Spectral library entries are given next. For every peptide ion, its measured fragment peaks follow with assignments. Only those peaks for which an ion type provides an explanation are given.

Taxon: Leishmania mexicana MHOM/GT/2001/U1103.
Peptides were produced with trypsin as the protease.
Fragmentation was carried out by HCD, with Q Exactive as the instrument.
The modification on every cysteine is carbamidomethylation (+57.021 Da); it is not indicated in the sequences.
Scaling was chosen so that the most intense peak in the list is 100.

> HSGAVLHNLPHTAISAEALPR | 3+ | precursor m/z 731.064
197.104 13 a2
207.124 22 internal PH-CO
216.098 13 internal SGA
225.098 58 b2
228.133 7 internal NL
235.119 51 internal PH
239.113 5 internal HT
251.151 16 internal LH
252.109 20 internal HN
255.145 25 y2-NH3
272.172 21 y2
282.121 5 b3
315.166 5 internal SGAV
335.146 8 b4-H2O
351.686 14 b7++
353.156 21 b4
365.192 25 internal LHN
399.705 13 b8-H2O++
407.204 8 internal PHTA
408.709 19 b8++
424.229 14 a5
452.225 26 b5
456.294 29 y4
465.250 7 b9++
478.278 11 internal LHNL
520.289 9 internal PHTAI
537.314 11 a6
547.302 19 b6-H2O
565.309 46 b6
574.813 8 y11-NH3++
583.314 7 y11++
656.370 19 y6
674.372 8 a7
702.368 10 b7
743.405 45 y7
798.402 10 b8-H2O
816.411 15 b8
856.492 32 y8
911.487 11 b9-H2O
927.528 47 y9
929.497 20 b9
1010.567 15 y10-H2O
1028.571 63 y10
1165.636 24 y11
1244.669 13 y12-H2O
1262.687 100 y12
1375.752 15 y13
1489.798 11 y14
Certainty: confident, 99%

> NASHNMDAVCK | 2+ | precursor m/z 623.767
186.088 8 b2
289.132 25 y2-H2O
290.116 10 y2-NH3
307.143 100 y2
339.139 10 internal SHN
361.118 5 internal NMD
406.212 7 y3
410.180 10 b4
477.250 8 y4
770.289 24 b7
824.302 9 b8-NH3
837.360 20 y7
Certainty: confident, 99%

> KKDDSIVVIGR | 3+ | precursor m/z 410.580
185.165 16 internal IV-CO
199.144 7 internal VV
201.124 8 internal SI
213.159 6 internal IV
215.114 22 y2-NH3
232.140 26 y2
244.128 5 b4++
257.197 6 b2
328.198 13 y3-NH3
345.224 70 y3
359.156 6 internal KDD
444.293 100 y4
487.251 7 b4
543.361 55 y5
556.271 7 b5-H2O
574.279 13 b5
659.371 6 a6
669.362 6 b6-H2O
687.367 23 b6
786.439 8 b7
Certainty: confident, 99%

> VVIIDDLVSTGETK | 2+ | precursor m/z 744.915
185.165 11 internal VI-CO
187.072 7 internal GE
199.144 100 b2
199.180 30 internal II-CO
201.123 10 internal ID-CO
213.159 8 internal VI
227.175 14 internal II
229.118 11 internal ID
230.150 6 y2-H2O
248.160 28 y2
270.108 9 internal TGE-H2O
288.119 10 internal TGE
312.227 22 b3
328.187 5 internal DLV
342.203 6 internal IID
344.145 47 internal IDD
359.192 6 y3-H2O
434.224 25 y4
443.213 17 internal DDLV
457.229 21 internal IIDD
535.272 26 y5
604.295 10 y6-H2O
622.304 69 y6
721.374 26 y7
834.456 15 y8
949.487 14 y9
1064.510 31 y10
1177.594 14 y11
1178.603 15 y11 iso1
1290.680 10 y12
Certainty: confident, 99%

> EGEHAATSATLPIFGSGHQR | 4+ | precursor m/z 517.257
183.149 55 internal LP-CO
187.144 11 internal TL-CO
211.144 17 internal LP
215.139 5 internal TL
303.177 6 y2
394.693 7 y7++
435.163 17 b4-H2O
453.170 5 b4
496.213 6 a5
497.255 6 y4
499.760 6 y9++
506.199 15 b5-H2O
524.207 9 b5
577.233 13 b6-H2O
584.288 10 y5
595.248 9 b6
641.312 45 y6
678.278 9 b7-H2O
696.293 6 b7
765.311 9 b8-H2O
771.351 9 y7-NH3
783.327 6 b8
788.379 100 y7
836.353 7 b9-H2O
901.466 16 y8
937.403 12 b10-H2O
998.523 12 y9
Certainty: confident, 99%